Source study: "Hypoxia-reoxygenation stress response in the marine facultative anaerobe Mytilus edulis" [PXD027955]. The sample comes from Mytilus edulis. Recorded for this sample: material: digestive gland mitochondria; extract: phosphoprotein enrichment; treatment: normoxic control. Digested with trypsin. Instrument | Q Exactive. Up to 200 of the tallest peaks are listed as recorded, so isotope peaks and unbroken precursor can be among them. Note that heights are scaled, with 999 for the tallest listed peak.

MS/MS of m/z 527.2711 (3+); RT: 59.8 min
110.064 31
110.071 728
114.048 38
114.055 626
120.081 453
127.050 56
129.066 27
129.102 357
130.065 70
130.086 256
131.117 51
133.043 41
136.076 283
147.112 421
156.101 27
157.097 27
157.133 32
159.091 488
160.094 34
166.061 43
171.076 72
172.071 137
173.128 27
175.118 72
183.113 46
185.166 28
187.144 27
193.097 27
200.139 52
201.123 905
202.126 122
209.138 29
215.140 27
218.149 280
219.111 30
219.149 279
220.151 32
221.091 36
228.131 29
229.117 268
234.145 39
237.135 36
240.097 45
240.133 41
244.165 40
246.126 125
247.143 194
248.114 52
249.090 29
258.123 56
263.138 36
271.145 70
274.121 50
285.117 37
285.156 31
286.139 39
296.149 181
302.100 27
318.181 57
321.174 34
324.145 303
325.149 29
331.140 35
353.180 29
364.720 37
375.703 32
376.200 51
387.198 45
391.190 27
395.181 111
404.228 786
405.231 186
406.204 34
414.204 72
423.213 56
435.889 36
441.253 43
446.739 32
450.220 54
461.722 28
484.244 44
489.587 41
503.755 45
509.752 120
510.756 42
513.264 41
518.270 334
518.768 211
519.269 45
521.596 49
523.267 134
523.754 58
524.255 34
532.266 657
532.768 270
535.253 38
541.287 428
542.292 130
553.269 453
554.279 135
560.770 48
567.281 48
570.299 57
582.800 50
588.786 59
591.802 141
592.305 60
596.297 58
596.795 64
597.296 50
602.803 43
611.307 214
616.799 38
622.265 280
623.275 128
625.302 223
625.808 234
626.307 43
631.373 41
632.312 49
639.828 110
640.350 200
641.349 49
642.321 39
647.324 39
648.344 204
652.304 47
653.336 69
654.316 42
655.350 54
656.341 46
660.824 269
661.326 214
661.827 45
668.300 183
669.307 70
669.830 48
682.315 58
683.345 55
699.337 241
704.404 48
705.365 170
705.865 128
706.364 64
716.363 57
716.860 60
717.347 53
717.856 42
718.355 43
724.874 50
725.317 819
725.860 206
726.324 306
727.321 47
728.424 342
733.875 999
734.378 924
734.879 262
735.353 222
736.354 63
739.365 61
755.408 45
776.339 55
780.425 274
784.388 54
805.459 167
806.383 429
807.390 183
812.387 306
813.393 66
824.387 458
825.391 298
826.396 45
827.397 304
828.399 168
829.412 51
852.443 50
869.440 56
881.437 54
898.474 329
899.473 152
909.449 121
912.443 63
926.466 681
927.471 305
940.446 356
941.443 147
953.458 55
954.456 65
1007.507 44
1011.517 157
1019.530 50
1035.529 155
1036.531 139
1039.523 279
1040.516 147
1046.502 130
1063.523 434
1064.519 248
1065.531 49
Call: [Acetyl]-AGNIREEQVHWAK
Estimated confidence: very high
PTMs: acetylation on the N-terminus; Formula: C69H106N22O21; Precursor mass error: +0.7 ppm; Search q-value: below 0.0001; Protein: YWHAB_Q_Z (MEDL_42393, A0A8S3TGS3); Residues: 2-14; Order not fixed by the main ion series: R5-E6
Matched peaks:
- 733.875: y12 2+
- 734.378: y12 2+ M+1
- 201.123: y2-NH3
- 404.228: y3
- 110.071: imm. H
- 114.055: b1
- 159.091: imm. W
- 541.287: y4
- 147.112: y1
- 129.102: y1-H2O
- 940.446: b8
- 812.387: b7
- 218.149: y2
- 734.879: y12 2+ M+2
- 130.086: y1-NH3
- 648.344: y10 2+
- 640.350: y5
- 405.231: y3 M+1
- 705.365: y11 2+
- 941.443: b8 M+1
- 591.802: y9 2+
- 542.292: y4 M+1
- 705.865: y11 2+ M+1
- 202.126: y2-NH3 M+1
- 395.181: HWA internal
- 639.828: y10-NH3 2+
- 171.076: b2
- 271.145: y4 2+
- 813.393: b7 M+1
- 706.364: y11 2+ M+2
- 592.305: y9 2+ M+1
- 588.786: b10 2+
- 423.213: VHW internal
- 683.345: b6
- 655.350: a6
- 784.388: a7
- 717.347: b12 2+
- 200.139: y2-H2O
- 376.200: y6-NH3 2+
- 724.874: y12-H2O 2+
- 582.800: y9-H2O 2+
- 641.349: y5 M+1
- 521.596: precursor-NH3 3+
- 387.198: y3-NH3
- 441.253: GNIR internal
- 718.355: b12 2+ M+2
- 717.856: b12 2+ M+1
- 489.587: y12 3+
- 285.117: b3
- 160.094: imm. W M+1
- 285.156: GNI internal
- 461.722: b8-H2O 2+